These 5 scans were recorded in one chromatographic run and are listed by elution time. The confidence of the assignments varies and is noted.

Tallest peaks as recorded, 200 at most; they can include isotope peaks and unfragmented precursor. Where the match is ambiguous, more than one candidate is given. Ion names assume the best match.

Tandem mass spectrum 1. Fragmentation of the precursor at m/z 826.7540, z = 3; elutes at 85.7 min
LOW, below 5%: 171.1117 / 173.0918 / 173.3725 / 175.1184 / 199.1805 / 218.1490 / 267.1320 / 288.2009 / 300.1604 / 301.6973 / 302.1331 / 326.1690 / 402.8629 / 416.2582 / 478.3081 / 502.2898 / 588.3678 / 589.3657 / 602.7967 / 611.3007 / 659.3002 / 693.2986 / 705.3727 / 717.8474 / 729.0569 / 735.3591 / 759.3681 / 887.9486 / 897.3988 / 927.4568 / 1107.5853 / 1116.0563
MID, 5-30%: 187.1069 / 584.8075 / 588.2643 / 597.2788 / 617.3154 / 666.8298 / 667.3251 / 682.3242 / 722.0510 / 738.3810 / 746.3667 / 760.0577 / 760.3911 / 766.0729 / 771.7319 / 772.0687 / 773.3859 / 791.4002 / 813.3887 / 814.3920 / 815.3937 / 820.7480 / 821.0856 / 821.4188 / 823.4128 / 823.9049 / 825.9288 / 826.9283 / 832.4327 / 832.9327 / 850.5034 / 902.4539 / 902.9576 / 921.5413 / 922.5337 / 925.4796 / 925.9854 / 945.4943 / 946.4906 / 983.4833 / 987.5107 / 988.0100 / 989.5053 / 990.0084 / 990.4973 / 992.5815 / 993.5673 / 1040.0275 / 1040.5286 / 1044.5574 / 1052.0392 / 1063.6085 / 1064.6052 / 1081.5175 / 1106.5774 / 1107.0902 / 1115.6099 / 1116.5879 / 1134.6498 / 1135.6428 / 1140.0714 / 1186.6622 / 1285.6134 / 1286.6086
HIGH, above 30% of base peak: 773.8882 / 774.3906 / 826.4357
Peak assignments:
502.2898 → y5
617.3154 → y6 +N[Deamidated]
746.3667 → y7 +E
945.4943 → y9 +AK
1044.5574 → y10 +V
1115.6099 → y11 +A
1186.6622 → y12 +A
832.4327 → y16^2+
925.4796 → y18^2+ +SV
989.5053 → y19^2+ +Q
760.0577 → y22^3+ +DGK
815.3937 → b8
597.2788 → b11^2+ +SQY
682.3242 → b13^2+ +VA
717.8474 → b14^2+ +A
584.8075 → y12-H2O^2+
823.4128 → y16-H2O^2+
588.2643 → b11-H2O^2+
173.0918 → a2
820.7480 → precursor-H2O^3+
821.0856 → precursor-NH3^3+
760.3911 → y22^3+ isotope
821.4188 → precursor-NH3^3+ isotope
832.9327 → y16^2+ isotope
925.9854 → y18^2+ isotope
946.4906 → y9 isotope
990.0084 → y19^2+ isotope
Plausible peptides:
1) AEDGKQSVSQYVAAVAKEN[Deamidated]GANIK 85%
Organism: Enterocloster citroniae
Stretches of unproven order: A1-E2, D3-K5, S7-V8, S9-Y11, A16-K17, G20-K24

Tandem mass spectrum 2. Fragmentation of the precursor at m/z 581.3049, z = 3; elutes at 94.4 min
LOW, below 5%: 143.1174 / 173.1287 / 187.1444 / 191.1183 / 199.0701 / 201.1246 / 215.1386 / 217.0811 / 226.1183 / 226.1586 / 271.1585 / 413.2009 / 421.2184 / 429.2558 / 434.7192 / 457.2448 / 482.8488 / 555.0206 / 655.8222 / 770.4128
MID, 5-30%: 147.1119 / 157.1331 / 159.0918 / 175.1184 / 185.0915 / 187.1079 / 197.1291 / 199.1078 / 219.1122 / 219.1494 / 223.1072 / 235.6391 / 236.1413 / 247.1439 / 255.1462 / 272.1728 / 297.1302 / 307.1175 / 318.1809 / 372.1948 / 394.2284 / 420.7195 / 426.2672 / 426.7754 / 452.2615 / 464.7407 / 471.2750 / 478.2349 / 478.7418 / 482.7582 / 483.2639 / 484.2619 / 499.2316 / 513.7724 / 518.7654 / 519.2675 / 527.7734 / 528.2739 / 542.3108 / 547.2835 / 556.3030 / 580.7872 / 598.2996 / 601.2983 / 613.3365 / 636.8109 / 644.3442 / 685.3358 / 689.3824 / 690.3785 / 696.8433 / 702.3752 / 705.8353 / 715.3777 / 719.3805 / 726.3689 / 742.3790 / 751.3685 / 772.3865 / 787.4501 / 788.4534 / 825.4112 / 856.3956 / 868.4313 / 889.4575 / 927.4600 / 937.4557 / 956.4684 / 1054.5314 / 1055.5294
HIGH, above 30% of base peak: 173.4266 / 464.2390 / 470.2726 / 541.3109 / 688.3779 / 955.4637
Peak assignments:
175.1184 → y1 +R
272.1728 → y2 +P
470.2726 → y4 +PT
235.6391 → y4^2+
541.3109 → y5 +A
271.1585 → y5^2+
688.3779 → y6 +F
787.4501 → y7 +V
394.2284 → y7^2+
715.3777 → y13^2+
185.0915 → b2 +SP
499.2316 → b4 +QW
685.3358 → b5 +K[Carboxymethyl]
856.3956 → b8 +GGG
955.4637 → b9 +V
478.2349 → b9^2+
1054.5314 → b10 +V
527.7734 → b10^2+
601.2983 → b11^2+ +F
636.8109 → b12^2+ +A
255.1462 → y2-NH3
452.2615 → y4-H2O
770.4128 → y7-NH3
613.3365 → y12-H2O^2+
937.4557 → b9-H2O
518.7654 → b10-H2O^2+
191.1183 → int. FA-CO
199.1078 → int. PT
219.1122 → int. FA
219.1494 → int. VF-CO
226.1183 → int. PQ
247.1439 → int. VF
318.1809 → int. VFA
598.2996 → int. PQWK[Carboxymethyl]
159.0918 → W immonium
236.1413 → y4^2+ isotope
471.2750 → y4 isotope
519.2675 → b10-H2O^2+ isotope
528.2739 → b10^2+ isotope
542.3108 → y5 isotope
689.3824 → y6 isotope
788.4534 → y7 isotope
956.4684 → b9 isotope
1055.5294 → b10 isotope
Plausible peptides:
1) SPQWK[Carboxymethyl]GGGVVFAPTPR 70%

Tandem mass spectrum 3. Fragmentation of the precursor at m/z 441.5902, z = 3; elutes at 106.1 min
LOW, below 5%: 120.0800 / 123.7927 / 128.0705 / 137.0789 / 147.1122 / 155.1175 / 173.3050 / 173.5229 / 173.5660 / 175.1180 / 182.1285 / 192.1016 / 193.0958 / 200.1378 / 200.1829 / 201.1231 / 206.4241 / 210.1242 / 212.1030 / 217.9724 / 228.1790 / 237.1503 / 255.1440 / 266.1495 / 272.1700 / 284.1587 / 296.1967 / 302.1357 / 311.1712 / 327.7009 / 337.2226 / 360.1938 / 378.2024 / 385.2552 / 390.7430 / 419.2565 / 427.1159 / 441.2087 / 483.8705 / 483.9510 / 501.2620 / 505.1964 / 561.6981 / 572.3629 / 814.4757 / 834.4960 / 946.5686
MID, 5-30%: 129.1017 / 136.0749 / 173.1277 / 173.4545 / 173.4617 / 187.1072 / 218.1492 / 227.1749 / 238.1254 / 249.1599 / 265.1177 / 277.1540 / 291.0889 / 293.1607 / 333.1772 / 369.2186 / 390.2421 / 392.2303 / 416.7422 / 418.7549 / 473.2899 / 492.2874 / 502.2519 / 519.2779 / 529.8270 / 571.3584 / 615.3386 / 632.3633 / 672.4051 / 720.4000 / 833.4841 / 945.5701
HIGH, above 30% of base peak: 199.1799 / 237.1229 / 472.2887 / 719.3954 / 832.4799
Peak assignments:
147.1122 → y1 +K
218.1492 → y2 +A
333.1772 → y3 +D
519.2779 → y4 +K[Carboxymethyl]
632.3633 → y5 +L
719.3954 → y6 +S
832.4799 → y7 +L
416.7422 → y7^2+
945.5701 → y8 +L
529.8270 → y9^2+ +L
265.1177 → b2 +TY
378.2024 → b3 +L
129.1017 → y1-H2O
200.1378 → y2-H2O
201.1231 → y2-NH3
501.2620 → y4-H2O
502.2519 → y4-NH3
615.3386 → y5-NH3
814.4757 → y7-H2O
237.1229 → a2
199.1799 → int. LL-CO
227.1749 → int. LL
249.1599 → int. YL-CO
277.1540 → int. YL
302.1357 → int. K[Carboxymethyl]D
390.2421 → int. YLL
136.0749 → Y immonium
137.0789 → Y immonium isotope
200.1829 → int. LL-CO isotope
228.1790 → int. LL isotope
238.1254 → a2 isotope
720.4000 → y6 isotope
833.4841 → y7 isotope
946.5686 → y8 isotope
Plausible peptides:
1) TYLLLSLK[Carboxymethyl]DAK 75%

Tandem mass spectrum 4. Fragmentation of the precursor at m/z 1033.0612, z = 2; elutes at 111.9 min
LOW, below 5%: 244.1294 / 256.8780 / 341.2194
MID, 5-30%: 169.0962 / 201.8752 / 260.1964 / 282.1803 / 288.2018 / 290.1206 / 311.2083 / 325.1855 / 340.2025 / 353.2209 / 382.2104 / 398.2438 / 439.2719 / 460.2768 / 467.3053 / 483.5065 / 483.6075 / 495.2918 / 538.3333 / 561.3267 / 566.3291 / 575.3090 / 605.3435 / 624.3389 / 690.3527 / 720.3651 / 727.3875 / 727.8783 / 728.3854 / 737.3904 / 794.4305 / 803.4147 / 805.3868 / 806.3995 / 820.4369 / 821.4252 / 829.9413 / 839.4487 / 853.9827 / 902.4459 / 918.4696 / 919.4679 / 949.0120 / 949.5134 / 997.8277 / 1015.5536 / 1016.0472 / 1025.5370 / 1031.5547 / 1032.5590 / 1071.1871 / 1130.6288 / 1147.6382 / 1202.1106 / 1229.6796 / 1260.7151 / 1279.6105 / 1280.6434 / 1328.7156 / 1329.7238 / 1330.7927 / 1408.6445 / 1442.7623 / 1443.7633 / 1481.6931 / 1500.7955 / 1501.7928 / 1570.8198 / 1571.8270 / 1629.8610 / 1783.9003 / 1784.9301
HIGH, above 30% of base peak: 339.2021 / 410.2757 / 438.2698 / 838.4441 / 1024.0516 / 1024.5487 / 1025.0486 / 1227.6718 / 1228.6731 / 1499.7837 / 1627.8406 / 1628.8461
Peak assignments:
260.1964 → y2 +IK
460.2768 → y4 +AE
561.3267 → y5 +T
690.3527 → y6 +E
805.3868 → y7 +D
918.4696 → y8 +I
1130.6288 → y10 +VI
1227.6718 → y11 +P
1328.7156 → y12 +T
1442.7623 → y13 +N
1499.7837 → y14 +G
1570.8198 → y15 +A
1627.8406 → y16 +G
1783.9003 → y18 +GV
949.0120 → y19^2+ +L
169.0962 → b2 +PA
282.1803 → b3 +L
339.2021 → b4 +G
438.2698 → b5 +V
495.2918 → b6 +G
566.3291 → b7 +A
737.3904 → b9 +GN
838.4441 → b10 +T
1147.6382 → b13 +PVI
1260.7151 → b14 +I
605.3435 → b8-H2O
720.3651 → b9-NH3
820.4369 → b10-H2O
821.4252 → b10-NH3
311.2083 → a4
410.2757 → a5
538.3333 → a7
1024.0516 → precursor-H2O^2+
341.2194 → int. ALGV
340.2025 → b4 isotope
439.2719 → b5 isotope
839.4487 → b10 isotope
919.4679 → y8 isotope
949.5134 → y19^2+ isotope
1024.5487 → precursor-H2O^2+ isotope
1025.0486 → precursor-H2O^2+ 2nd isotope
1228.6731 → y11 isotope
1229.6796 → y11 2nd isotope
1329.7238 → y12 isotope
1443.7633 → y13 isotope
1500.7955 → y14 isotope
1501.7928 → y14 2nd isotope
1571.8270 → y15 isotope
1628.8461 → y16 isotope
1629.8610 → y16 2nd isotope
Plausible peptides:
1) PALGVGAGNTPVIIDETAEIK 99%
Organism: Enterocloster hominis
Stretches of unproven order: P1-A2, V12-I13, A18-E19, I20-K21

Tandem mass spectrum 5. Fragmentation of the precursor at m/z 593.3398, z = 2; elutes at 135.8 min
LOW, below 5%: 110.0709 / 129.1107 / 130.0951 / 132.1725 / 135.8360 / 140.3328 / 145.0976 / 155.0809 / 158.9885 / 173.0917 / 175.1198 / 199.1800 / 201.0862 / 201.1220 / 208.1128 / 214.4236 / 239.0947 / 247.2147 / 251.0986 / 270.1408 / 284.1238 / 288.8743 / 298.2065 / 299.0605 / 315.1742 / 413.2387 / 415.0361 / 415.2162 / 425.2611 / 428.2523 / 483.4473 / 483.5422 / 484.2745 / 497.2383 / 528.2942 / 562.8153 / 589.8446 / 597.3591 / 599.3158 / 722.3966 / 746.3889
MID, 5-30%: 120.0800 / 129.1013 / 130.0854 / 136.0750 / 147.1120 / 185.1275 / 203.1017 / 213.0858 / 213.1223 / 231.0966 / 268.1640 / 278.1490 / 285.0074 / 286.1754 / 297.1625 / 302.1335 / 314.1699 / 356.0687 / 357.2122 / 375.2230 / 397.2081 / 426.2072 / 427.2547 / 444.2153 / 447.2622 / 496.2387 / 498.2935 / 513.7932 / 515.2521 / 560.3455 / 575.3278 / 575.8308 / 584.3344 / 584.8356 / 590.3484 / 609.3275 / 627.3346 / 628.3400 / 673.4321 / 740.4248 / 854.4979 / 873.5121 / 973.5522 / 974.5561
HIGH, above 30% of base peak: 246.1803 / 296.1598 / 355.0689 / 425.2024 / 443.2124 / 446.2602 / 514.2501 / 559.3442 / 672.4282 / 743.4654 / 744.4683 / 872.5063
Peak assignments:
147.1120 → y1 +K
246.1803 → y2 +V
375.2230 → y3 +E
446.2602 → y4 +A
559.3442 → y5 +I
672.4282 → y6 +L
743.4654 → y7 +A
872.5063 → y8 +E
973.5522 → y9 +T
213.1223 → b2 +[Formyl]-LA
314.1699 → b3 +T
443.2124 → b4 +E
514.2501 → b5 +A
627.3346 → b6 +L
129.1013 → y1-H2O
130.0854 → y1-NH3
357.2122 → y3-H2O
428.2523 → y4-H2O
854.4979 → y8-H2O
513.7932 → y10-H2O^2+
296.1598 → b3-H2O
425.2024 → b4-H2O
496.2387 → b5-H2O
609.3275 → b6-H2O
185.1275 → a2
286.1754 → a3
415.2162 → a4
584.3344 → precursor-H2O^2+
145.0976 → int. AT-CO
155.0809 → int. AT-H2O
173.0917 → int. AT
201.0862 → int. EA
203.1017 → int. TE-CO
213.0858 → int. TE-H2O
231.0966 → int. TE
284.1238 → int. ATE-H2O
302.1335 → int. ATE
413.2387 → int. IAEV
427.2547 → int. EALI
297.1625 → b3-H2O isotope
315.1742 → b3 isotope
426.2072 → b4-H2O isotope
444.2153 → b4 isotope
447.2622 → y4 isotope
497.2383 → b5-H2O isotope
515.2521 → b5 isotope
560.3455 → y5 isotope
584.8356 → precursor-H2O^2+ isotope
628.3400 → b6 isotope
673.4321 → y6 isotope
744.4683 → y7 isotope
873.5121 → y8 isotope
974.5561 → y9 isotope
Plausible peptides:
1) [Formyl]-LATEALIAEVK 90%
Organism: Enterocloster citroniae
Stretches of unproven order: L1-A2

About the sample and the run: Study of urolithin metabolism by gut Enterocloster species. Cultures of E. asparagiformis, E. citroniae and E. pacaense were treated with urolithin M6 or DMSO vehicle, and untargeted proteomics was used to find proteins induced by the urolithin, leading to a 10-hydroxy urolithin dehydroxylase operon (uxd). Conditions of this sample: material: cell lysate; treatment: vehicle (DMSO); time: 4 h. The sample was digested using trypsin. Instrument of acquisition: Orbitrap Fusion.